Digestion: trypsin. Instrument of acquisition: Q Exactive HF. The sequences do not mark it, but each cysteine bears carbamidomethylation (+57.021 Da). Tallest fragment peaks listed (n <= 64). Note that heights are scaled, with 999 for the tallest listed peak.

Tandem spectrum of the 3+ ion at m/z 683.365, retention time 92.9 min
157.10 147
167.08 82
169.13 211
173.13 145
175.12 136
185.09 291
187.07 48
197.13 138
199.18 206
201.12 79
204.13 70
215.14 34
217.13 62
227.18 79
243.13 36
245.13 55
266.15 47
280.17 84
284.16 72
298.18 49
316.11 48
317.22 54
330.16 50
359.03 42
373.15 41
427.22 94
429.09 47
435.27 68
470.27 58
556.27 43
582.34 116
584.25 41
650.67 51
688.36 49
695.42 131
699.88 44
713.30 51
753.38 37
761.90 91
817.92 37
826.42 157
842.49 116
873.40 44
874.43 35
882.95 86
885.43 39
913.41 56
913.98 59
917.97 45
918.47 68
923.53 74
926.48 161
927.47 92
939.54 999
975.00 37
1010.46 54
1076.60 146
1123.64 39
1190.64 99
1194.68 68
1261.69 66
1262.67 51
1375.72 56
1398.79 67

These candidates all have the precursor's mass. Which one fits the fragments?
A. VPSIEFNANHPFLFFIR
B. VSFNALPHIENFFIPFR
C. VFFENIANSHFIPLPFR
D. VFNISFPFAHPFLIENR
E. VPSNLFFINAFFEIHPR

Candidate A: VPSIEFNANHPFLFFIR. Match counts for b and y ions: 19 for A, 2 for B, 2 for C, 3 for D and 6 for E.

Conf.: very strong, 99%
Peak identities:
- 157.10: PS-CO internal
- 167.08: PS-H2O internal
- 169.13: a2
- 173.13: SI-CO internal
- 175.12: y1
- 185.09: PS internal
- 197.13: b2
- 201.12: SI internal
- 215.14: IE-CO internal
- 217.13: PF-CO internal
- 243.13: IE internal
- 245.13: PF internal
- 266.15: b3-H2O
- 280.17: PSI-H2O internal
- 284.16: b3
- 298.18: PSI internal
- 330.16: SIE internal
- 427.22: PSIE internal
- 435.27: y3
- 470.27: y7^2+
- 582.34: y4
- 688.36: y11^2+
- 695.42: y5
- 753.38: y12-NH3^2+
- 761.90: y12^2+
- 817.92: y13-NH3^2+
- 826.42: y13^2+
- 842.49: y6
- 882.95: y14^2+
- 917.97: y15-NH3^2+
- 918.47: y15-NH3^2+ iso1
- 926.48: y15^2+
- 939.54: y7
- 975.00: y16^2+
- 1076.60: y8
- 1190.64: y9
- 1261.69: y10
- 1375.72: y11